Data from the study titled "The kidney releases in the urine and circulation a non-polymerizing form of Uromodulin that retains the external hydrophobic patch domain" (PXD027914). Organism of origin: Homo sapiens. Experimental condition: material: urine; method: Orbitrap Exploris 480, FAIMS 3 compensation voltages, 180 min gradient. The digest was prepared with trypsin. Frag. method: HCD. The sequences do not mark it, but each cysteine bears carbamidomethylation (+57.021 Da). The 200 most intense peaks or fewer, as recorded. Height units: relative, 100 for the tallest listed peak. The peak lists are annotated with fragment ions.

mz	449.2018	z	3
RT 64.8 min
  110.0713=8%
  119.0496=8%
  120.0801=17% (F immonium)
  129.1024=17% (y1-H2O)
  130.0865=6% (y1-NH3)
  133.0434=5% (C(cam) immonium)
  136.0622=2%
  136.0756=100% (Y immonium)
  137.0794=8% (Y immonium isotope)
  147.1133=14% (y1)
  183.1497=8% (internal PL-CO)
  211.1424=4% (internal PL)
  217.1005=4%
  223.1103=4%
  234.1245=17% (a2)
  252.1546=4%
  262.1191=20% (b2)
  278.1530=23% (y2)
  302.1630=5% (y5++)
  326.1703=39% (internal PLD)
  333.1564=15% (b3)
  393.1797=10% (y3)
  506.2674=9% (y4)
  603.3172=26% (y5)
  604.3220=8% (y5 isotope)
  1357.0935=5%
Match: NFACSYPLDMK
Probability: 99%
PTMs: only the fixed ones; Calculated monoisotopic mass: 1344.5842 Da; Matched intensity: 91%; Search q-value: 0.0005; Protein match: Uromodulin (UMOD, P07911); Position in protein: 422-432; Specificity: one end was not made by the enzyme